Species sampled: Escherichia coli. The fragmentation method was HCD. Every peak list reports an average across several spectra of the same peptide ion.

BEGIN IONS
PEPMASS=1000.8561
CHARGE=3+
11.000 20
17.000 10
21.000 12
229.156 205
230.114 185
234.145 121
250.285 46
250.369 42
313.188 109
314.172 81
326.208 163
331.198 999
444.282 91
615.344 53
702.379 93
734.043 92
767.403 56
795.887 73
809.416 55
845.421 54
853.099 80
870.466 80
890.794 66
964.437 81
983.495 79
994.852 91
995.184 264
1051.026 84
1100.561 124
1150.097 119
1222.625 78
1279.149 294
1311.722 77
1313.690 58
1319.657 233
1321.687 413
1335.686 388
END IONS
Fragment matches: 234.145 [y2] | 313.188 [y3-H2O] | 314.172 [y3-NH3] | 331.198 [y3] | 444.282 [y4] | 615.344 [y6] | 702.379 [y7] | 795.887 [b13++] | 845.421 [b14++] | 870.466 [y25+++] | 964.437 [b8] | 994.852 [parent-H2O+++] | 995.184 [parent-NH3+++] | 1051.026 [b19++] | 1100.561 [b20++] | 1150.097 [b21++] | 1279.149 [b24++] | 1311.722 [y14] | 1335.686 [b25++]
Peptide call: IYDRETGEIHYGRVPAGSVVVSGNLPSK
Confidence: high, 90%
PTMs: none | Formula: C132H210N38O42 | Theoretical neutral mass: 2999.5465 Da | Cleavages seen: 11 of 27